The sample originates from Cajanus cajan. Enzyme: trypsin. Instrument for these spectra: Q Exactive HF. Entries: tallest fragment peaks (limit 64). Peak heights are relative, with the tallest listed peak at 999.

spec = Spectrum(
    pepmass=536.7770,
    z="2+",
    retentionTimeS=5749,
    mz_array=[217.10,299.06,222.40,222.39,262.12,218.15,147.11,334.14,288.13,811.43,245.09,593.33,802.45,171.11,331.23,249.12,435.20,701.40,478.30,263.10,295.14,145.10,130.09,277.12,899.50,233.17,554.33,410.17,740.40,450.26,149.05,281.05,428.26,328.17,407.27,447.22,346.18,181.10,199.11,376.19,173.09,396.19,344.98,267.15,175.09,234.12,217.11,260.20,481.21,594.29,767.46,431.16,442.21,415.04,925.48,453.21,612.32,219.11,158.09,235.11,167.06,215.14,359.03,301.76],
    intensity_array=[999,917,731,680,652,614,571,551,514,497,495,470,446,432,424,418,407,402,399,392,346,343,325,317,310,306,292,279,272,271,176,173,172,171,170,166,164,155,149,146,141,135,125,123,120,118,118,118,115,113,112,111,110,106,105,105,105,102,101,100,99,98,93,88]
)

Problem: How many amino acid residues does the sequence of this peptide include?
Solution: 9 residues in total.

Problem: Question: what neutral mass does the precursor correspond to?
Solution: A neutral mass of 1071.539 Da follows from (m/z − 1.00728) × 2.

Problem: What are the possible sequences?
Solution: FNAFDFLAK (confidence 99%)

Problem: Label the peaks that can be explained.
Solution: 130.09 y1-NH3+, 147.11 y1+, 218.15 y2+, 234.12 a2+, 245.09 b2-NH3+, 262.12 b2+, 331.23 y3+, 334.14 internal-AFD, 376.19 internal-DFL, 410.17 internal-FDF, 447.22 internal-DFLA, 478.30 y4+, 481.21 internal-AFDF, 593.33 y5+, 740.40 y6+, 811.43 y7+, 925.48 y8+